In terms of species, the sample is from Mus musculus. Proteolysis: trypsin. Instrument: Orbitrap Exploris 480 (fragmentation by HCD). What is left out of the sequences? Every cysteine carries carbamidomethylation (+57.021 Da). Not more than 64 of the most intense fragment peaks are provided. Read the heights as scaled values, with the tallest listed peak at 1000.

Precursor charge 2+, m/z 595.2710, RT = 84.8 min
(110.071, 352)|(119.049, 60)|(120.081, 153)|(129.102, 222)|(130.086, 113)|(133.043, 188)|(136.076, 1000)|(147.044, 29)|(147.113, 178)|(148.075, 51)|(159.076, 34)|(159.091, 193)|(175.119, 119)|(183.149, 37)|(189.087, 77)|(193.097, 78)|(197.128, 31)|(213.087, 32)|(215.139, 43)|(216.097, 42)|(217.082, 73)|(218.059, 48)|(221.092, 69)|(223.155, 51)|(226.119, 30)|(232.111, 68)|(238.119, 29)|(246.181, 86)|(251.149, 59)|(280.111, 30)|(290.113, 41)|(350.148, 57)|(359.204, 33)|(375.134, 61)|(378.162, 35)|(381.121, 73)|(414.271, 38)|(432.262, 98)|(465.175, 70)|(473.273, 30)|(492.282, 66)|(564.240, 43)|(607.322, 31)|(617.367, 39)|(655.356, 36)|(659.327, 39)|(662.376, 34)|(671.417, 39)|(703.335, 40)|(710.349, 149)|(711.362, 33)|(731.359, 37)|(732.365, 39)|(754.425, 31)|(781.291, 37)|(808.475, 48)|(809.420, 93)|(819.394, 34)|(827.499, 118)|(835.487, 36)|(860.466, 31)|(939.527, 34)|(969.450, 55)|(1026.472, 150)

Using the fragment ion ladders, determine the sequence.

The uncharged mass of the precursor at m/z 595.2710 (2+) is 1188.527 Da.

y-ion ladder, read starting at the C-terminus, from H2O plus a proton (19.018):
y1 147.113: +128.095 = K
y2 246.181: +99.068 = V
y3 432.262: +186.081 = W
y5 710.349: +278.087 = a gap that fits D + Y, or M + M(+15.99) (order open)
y6 809.420: +99.071 = V
y7 969.450: +160.030 = C(+57.02)
y8 1026.472: +57.022 = G
MH+ exceeds the last y ion by 163.06, corresponding to Y

b-ion series, N-terminus onward, starting at 1.007 (a proton):
b2 221.092: +220.085 = a gap that fits G + Y (order open)
b3 381.121: +160.029 = C(+57.02)

These singly charged ions give only part of the sequence: YGCV(278.087 Da)WVK.

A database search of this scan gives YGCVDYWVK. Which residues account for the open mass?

- DY: calculated 278.090, observed 278.087
Peptide mass: 1188.527 Da (calculated).

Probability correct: 0.99
What each peak is:
129.102  y1-H2O
130.086  y1-NH3
133.043  imm C(cam)
136.076  imm Y
147.113  y1
159.091  imm W
193.097  a2
218.059  internal GC
221.092  b2
246.181  y2
350.148  internal YW
375.134  internal CVD
381.121  b3
432.262  y3
465.175  internal DYW
710.349  y5
809.420  y6
969.450  y7
1026.472  y8